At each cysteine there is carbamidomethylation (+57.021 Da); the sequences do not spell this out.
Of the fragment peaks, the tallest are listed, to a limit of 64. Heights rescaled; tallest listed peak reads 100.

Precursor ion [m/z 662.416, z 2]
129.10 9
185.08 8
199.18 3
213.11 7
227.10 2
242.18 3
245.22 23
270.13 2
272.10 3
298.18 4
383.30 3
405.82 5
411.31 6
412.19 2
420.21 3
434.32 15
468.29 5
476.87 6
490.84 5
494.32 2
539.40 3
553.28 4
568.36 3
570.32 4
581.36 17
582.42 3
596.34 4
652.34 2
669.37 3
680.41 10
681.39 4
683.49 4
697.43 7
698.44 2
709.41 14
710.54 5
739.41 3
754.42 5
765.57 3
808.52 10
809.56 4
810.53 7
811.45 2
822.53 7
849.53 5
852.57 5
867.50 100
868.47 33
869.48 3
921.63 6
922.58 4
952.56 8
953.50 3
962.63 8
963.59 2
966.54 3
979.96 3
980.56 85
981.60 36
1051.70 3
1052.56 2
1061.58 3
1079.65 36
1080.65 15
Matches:
1) SALKPAELGLVLL, confident, 99%
Backbone bonds with an ion: 7 of 12
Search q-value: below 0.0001
Protein match: Glycylpeptide N-tetradecanoyltransferase 1 (NMT1, Q9LTR9)
Protein positions: 422-434
Neutral mass: 1322.817 Da
Peaks accounted for:
| m/z | ion |
|---|---|
| 227.10 | y2-H2O |
| 245.22 | y2 |
| 272.10 | b3 |
| 383.30 | b4-NH3 |
| 434.32 | b9²⁺ |
| 568.36 | b6 |
| 669.37 | a7 |
| 680.41 | b7-NH3 |
| 681.39 | b7-NH3 iso1 |
| 697.43 | b7 |
| 698.44 | b7 iso1 |
| 810.53 | b8 |
| 811.45 | b8 iso1 |
| 849.53 | b9-H2O |
| 867.50 | b9 |
| 868.47 | b9 iso1 |
| 952.56 | a10 |
| 962.63 | b10-H2O |
| 980.56 | b10 |
| 981.60 | b10 iso1 |
| 1051.70 | a11 |
| 1061.58 | b11-H2O |
| 1079.65 | b11 |
| 1080.65 | b11 iso1 |

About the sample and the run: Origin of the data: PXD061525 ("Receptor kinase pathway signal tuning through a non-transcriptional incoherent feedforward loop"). Derived from Arabidopsis thaliana. The sample: treatment: CLE45 peptide; material: roots; dose: 20 nM; time: 3 h treatment; extract: anti-GFP immunoprecipitate, gel lane 15-250 kDa. Digestion enzyme: trypsin. Acquisition was done on Orbitrap Fusion. MS2 resolution: low (0.5 m/z tolerance).